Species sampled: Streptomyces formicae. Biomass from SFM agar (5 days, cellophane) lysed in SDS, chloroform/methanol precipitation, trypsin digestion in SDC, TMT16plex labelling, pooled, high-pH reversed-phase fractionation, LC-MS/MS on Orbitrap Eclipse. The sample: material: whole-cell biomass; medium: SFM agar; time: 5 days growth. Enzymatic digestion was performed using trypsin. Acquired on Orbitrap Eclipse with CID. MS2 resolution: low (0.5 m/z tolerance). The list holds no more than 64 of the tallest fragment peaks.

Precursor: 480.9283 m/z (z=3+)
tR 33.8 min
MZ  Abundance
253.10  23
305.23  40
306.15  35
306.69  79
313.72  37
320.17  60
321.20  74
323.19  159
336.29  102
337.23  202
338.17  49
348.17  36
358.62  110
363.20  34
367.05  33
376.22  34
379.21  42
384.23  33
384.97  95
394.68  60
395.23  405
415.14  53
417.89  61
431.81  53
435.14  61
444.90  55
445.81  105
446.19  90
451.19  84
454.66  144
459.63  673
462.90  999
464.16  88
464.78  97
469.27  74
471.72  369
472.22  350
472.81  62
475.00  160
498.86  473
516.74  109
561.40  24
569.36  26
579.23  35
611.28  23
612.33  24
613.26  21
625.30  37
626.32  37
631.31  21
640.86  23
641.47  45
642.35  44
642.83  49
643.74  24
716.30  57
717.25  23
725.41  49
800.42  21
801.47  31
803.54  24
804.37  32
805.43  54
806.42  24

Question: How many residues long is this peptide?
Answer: Residues: 9.

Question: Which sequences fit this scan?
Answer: (+304.21)-GHLLHQM(+15.99)ER
Match probability: 98%

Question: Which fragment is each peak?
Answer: y3 (451.19), y4 (579.23), y5 (716.30), y5^2+ (358.62), y7^2+ (471.72), b3 (612.33), b4 (725.41), y7-H2O^2+ (462.90), precursor-H2O^3+ (475.00), y5 iso1 (717.25)

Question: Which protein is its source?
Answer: Transcriptional regulator, Cro/CI family (KY5_6882c, A0A291QJA9), residues 179 to 187.

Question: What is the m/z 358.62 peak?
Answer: m/z 358.62 is due to y5^2+, that is, the last 5 residues (HQMER), charge 2+.